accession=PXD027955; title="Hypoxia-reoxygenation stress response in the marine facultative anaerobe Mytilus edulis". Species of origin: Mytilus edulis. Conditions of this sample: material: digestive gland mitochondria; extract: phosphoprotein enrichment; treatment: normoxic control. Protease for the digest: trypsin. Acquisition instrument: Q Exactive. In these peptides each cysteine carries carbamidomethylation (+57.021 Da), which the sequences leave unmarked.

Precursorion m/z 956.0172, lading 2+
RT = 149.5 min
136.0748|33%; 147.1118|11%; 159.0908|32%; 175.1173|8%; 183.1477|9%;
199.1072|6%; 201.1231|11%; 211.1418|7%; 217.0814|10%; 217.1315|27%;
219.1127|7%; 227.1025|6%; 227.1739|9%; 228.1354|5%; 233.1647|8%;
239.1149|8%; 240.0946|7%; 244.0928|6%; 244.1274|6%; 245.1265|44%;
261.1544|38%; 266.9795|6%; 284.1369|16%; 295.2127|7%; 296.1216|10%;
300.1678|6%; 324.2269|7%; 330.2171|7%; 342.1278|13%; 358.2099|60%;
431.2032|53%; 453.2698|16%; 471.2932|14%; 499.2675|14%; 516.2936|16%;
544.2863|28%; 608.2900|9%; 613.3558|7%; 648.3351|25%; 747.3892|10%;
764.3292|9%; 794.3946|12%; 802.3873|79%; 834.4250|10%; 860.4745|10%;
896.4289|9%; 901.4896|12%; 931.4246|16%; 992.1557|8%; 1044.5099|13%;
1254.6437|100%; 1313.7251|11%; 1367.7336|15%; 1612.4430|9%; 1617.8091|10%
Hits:
1) WPFILPILEPEDTVNK 99%
Modifications: none | Formula: C92H139N19O25 | Calculated mass: 1910.0190 Da | Explained intensity: 70% | Source protein: Uncharacterized protein (MEDL_32230, A0A8S3SCU9)
Ions assigned: 147.1118 (y1) | 159.0908 (W immonium) | 183.1477 (int(LP-CO)) | 199.1072 (int(EP-CO)) | 201.1231 (int(TV)) | 211.1418 (int(LP)) | 217.0814 (int(DT)) | 217.1315 (int(PF-CO)) | 227.1025 (int(EP)) | 227.1739 (int(IL)) | 244.1274 (y2-NH3) | 245.1265 (int(PF)) | 261.1544 (y2) | 284.1369 (b2) | 324.2269 (int(ILP)) | 342.1278 (int(PED)) | 358.2099 (int(PFI)) | 431.2032 (b3) | 453.2698 (int(PILE)) | 471.2932 (int(PFIL)) | 516.2936 (a4) | 544.2863 (b4) | 802.3873 (y7) | 931.4246 (y8) | 1044.5099 (y9) | 1254.6437 (y11) | 1367.7336 (y12)